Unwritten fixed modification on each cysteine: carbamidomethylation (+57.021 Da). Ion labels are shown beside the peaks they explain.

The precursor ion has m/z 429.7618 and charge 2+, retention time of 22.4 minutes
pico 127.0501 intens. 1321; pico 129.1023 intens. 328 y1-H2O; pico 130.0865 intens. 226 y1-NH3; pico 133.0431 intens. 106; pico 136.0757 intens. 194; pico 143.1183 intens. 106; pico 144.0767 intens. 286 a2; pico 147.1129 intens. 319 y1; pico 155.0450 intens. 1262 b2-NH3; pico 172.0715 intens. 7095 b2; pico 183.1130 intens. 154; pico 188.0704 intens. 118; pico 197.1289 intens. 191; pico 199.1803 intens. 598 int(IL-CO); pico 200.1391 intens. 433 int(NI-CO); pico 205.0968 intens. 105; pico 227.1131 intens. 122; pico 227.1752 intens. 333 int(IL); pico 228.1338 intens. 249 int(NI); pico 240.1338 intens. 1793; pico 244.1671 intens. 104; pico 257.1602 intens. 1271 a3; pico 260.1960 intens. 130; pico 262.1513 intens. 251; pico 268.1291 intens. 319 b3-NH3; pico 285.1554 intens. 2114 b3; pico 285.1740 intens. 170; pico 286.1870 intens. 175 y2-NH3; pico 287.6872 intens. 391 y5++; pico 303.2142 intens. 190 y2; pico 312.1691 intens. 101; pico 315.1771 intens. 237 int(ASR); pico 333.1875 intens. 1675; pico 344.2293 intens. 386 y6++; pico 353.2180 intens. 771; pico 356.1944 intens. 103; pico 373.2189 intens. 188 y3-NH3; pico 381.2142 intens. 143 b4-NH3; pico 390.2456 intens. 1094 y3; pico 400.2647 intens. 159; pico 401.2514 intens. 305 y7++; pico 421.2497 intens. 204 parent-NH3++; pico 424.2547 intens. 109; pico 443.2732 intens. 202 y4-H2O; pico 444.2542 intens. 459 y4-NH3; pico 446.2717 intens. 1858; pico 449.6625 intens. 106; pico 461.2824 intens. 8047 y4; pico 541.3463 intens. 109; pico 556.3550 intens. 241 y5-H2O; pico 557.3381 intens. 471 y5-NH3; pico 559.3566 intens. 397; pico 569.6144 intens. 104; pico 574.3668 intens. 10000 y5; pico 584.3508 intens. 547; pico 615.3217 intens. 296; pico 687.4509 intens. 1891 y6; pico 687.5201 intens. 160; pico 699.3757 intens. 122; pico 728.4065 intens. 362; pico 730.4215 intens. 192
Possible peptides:
1) GNILASRK, 0.99
Mods: none
Explained intensity: 77%
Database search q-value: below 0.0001
Neutral mass: 857.509 Da
Residues the ladder does not order: none

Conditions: The peptides result from digestion with trypsin. The instrument in this experiment was Orbitrap Exploris 480; ions were fragmented by HCD.